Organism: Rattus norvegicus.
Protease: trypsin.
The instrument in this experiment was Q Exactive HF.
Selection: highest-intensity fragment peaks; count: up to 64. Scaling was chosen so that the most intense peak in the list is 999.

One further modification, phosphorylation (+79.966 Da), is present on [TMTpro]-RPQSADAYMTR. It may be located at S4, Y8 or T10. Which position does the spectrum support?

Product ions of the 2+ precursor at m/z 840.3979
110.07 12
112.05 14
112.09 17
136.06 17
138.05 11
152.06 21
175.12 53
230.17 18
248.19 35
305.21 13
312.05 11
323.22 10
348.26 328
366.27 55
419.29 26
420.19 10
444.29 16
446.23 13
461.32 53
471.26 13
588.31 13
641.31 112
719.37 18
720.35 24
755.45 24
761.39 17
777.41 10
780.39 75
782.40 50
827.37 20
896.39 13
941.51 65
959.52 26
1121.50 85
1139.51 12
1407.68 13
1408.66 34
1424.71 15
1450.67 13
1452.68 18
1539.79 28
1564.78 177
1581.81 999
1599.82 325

The peptide is [TMTpro]-RPQS[Phospho]ADAYMTR; the site is S4. Fits S4, not Y8: y5 at 641.31 and y7 at 827.37. y5 at 641.31 and y7 at 827.37 can be matched with the modification on S4, but not with it on T10.

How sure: 0.99
Labelled peaks: [(175.12, "y1"), (641.31, "y5"), (827.37, "y7"), (461.32, "b1"), (896.39, "y8-H3PO4"), (1121.50, "y10-H3PO4"), (755.45, "b4-H3PO4"), (941.51, "b6-H3PO4"), (471.26, "b6-H3PO4²⁺"), (588.31, "b8-H3PO4²⁺"), (1407.68, "b10-H3PO4"), (112.09, "immonium R-NH3"), (305.21, "intact tag")]